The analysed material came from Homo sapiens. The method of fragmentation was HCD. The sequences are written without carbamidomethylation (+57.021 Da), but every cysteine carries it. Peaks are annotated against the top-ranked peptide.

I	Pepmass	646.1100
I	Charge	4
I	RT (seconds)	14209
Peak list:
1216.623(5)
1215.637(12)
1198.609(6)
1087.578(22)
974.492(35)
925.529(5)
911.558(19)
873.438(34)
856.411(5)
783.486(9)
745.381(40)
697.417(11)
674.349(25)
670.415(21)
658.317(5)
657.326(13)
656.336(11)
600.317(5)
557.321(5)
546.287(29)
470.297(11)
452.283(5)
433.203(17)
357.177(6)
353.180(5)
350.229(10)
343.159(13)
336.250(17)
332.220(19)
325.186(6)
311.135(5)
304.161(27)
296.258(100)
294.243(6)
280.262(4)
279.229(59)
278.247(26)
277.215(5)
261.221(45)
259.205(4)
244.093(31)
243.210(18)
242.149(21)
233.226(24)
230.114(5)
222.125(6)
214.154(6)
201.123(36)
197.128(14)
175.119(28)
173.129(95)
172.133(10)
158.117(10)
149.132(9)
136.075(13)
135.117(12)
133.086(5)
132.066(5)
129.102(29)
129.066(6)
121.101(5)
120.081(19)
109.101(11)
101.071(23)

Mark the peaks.
y1 = 175.119 | y2 = 304.161 | y3 = 433.203 | y4 = 546.287 | y5 = 674.349 | y6 = 745.381 | y7 = 873.438 | y8 = 974.492 | y9 = 1087.578 | y10 = 1215.637 | b2 = 201.123 | b5 = 557.321 | b6 = 670.415 | b7 = 783.486 | b9 = 911.558 | y5-H2O = 656.336 | y5-NH3 = 657.326 | y7-NH3 = 856.411 | y10-NH3 = 1198.609 | a2 = 173.129 | int(GA) = 129.066 | int(QI-CO) = 214.154 | int(TQ) = 230.114 | int(QI) = 242.149 | int(DQ) = 244.093 | int(VDQ) = 343.159 | int(DQI) = 357.177 | int(LLDK) = 470.297 | Imm-Q = 101.071

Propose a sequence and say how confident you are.
SLLDKIIGAVDQIQLTQAQLEER (99%)

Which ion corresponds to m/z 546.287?
m/z 546.287 = y4; the last 4 residues (LEER), charge 1+.

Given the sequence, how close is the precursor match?
The error is -0.5 ppm, given a calculated m/z of 646.1103.

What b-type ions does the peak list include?
b2, b5, b6, b7 and b9.